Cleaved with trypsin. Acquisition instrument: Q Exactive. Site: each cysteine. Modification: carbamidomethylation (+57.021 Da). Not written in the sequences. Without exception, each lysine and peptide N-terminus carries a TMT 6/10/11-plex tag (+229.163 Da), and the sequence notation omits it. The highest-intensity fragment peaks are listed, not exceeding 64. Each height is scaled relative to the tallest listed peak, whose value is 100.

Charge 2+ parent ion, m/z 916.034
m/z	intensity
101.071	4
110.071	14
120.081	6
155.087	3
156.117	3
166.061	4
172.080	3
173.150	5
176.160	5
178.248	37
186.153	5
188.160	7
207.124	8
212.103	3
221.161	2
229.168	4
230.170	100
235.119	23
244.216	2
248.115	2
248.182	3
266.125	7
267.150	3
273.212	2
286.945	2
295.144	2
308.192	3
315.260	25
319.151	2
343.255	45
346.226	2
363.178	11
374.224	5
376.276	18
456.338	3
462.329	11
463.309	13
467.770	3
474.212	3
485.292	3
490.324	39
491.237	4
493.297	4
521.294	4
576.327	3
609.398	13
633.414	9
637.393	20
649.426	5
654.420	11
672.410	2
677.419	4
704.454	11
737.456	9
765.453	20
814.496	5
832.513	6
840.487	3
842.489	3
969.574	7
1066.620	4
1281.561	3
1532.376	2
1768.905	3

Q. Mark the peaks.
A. 376.276 = y1 +K; 463.309 = y2 +S; 633.414 = y4 +GL; 704.454 = y5 +A; 832.513 = y6 +Q; 969.574 = y7 +H; 485.292 = y7^2; 1066.620 = y8 +P; 343.255 = b1 +L; 490.324 = b2 +F; 637.393 = b3 +F; 765.453 = b4 +Q; 814.496 = y6-H2O; 315.260 = a1; 462.329 = a2; 609.398 = a3; 737.456 = a4; 207.124 = internal PH-CO; 235.119 = internal PH; 266.125 = internal HQ; 267.150 = internal FF-CO; 295.144 = internal FF; 363.178 = internal QPH; 491.237 = internal QPHQ; 101.071 = Q immonium; 110.071 = H immonium; 120.081 = F immonium; 230.170 = intact tag

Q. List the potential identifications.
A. {"LFFQPHQAGLSK": "99%"}

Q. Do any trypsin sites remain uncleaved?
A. No missed sites.

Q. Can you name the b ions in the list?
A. b1, b2, b3 and b4.

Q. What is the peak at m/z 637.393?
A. The ion at m/z 637.393 is b3, corresponding to the first 3 residues (LFF), charge 1+.

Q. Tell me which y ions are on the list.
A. y1, y2, y4, y5, y6, y7 and y8.